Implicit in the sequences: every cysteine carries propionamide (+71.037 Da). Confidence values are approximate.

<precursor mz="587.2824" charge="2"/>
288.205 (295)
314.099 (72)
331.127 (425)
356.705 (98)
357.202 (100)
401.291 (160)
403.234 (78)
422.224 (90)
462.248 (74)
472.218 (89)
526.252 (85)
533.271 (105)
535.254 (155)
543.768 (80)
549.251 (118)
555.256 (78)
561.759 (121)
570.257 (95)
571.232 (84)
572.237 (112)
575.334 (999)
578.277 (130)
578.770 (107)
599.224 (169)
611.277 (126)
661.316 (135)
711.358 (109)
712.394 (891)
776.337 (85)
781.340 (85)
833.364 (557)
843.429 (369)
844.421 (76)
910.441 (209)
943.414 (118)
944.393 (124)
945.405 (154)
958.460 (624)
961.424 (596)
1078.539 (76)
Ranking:
#1 SQDMHCLIR (confidence 99%)
PTMs: only the fixed ones
Formula: C47H80N16O15S2
Calculated monoisotopic mass: 1172.5430 Da
Explained intensity: 58%
Backbone bonds with an ion: 7 of 8
From protein: AP2-associated protein kinase 1 (AAK1, Q2M2I8)
Species: Homo sapiens
Neutral mass: 1172.550 Da
Termini: one end was not made by the enzyme
Order taken from the database: I8-R9
Peak annotations: 288.21 = y2, 314.10 = b3-NH3, 331.13 = b3, 356.71 = y5(2+), 401.29 = y3, 422.22 = y6(2+), 535.25 = y8-NH3(2+), 543.77 = y8(2+), 571.23 = a5, 575.33 = y4, 578.28 = prec-H2O(2+), 578.77 = prec-NH3(2+), 599.22 = b5, 712.39 = y5, 843.43 = y6, 958.46 = y7

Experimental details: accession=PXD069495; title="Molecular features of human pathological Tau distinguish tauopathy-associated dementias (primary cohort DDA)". Sample origin: Homo sapiens. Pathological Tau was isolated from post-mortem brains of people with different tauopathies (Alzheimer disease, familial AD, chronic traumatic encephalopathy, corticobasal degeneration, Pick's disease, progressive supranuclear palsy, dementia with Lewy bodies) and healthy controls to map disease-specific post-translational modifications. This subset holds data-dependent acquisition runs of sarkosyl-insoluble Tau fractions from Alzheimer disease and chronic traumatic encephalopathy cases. Enzymatic digestion was performed using trypsin. The instrument in this experiment was timsTOF Pro.